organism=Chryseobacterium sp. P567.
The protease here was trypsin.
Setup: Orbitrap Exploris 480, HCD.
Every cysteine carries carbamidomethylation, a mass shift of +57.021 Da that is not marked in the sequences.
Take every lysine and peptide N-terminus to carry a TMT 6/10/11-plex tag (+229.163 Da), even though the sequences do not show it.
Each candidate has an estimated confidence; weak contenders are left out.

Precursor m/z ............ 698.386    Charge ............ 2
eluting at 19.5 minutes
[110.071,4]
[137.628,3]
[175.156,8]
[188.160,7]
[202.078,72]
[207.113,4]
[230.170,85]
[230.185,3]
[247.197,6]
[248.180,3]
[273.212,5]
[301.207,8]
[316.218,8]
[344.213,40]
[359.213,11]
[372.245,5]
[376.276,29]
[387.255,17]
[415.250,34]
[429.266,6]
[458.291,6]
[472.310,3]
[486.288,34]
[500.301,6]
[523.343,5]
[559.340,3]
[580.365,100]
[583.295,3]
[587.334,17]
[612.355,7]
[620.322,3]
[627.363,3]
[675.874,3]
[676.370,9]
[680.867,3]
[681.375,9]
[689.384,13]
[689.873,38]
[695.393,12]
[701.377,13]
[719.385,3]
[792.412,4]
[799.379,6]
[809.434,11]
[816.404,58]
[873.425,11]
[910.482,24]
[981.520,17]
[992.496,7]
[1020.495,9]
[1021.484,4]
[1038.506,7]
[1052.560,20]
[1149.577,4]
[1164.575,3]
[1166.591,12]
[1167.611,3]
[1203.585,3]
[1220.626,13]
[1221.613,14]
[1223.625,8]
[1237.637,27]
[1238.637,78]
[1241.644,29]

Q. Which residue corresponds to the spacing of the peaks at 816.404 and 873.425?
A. Spacing 57.021 -> glycine (G), residue mass 57.021.

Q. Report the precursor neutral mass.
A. Neutral mass = 2 × (m/z − 1.00728) = 1394.757 Da.

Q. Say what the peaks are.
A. 376.276 y1 +K, 523.343 y2 +F, 580.365 y3 +G, 695.393 y4 +N[Deamidated], 809.434 y5 +N, 910.482 y6 +T, 981.520 y7 +A, 1052.560 y8 +A, 344.213 b1 +N, 415.250 b2 +A, 486.288 b3 +A, 587.334 b4 +T, 701.377 b5 +N, 816.404 b6 +N[Deamidated], 873.425 b7 +G, 1020.495 b8 +F, 792.412 y5-NH3, 799.379 b6-NH3, 316.218 a1, 387.255 a2, 458.291 a3, 559.340 a4, 992.496 a8, 689.384 precursor-H2O++, 689.873 precursor-NH3++, 230.170 tag ion

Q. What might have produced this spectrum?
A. NAATNN[Deamidated]GFK - confident, 99%

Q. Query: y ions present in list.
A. y1, y2, y3, y4, y5, y6, y7 and y8.

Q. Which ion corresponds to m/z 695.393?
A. At m/z 695.393 the ion is y4, which denotes the last 4 residues (NGFK), charge 1+.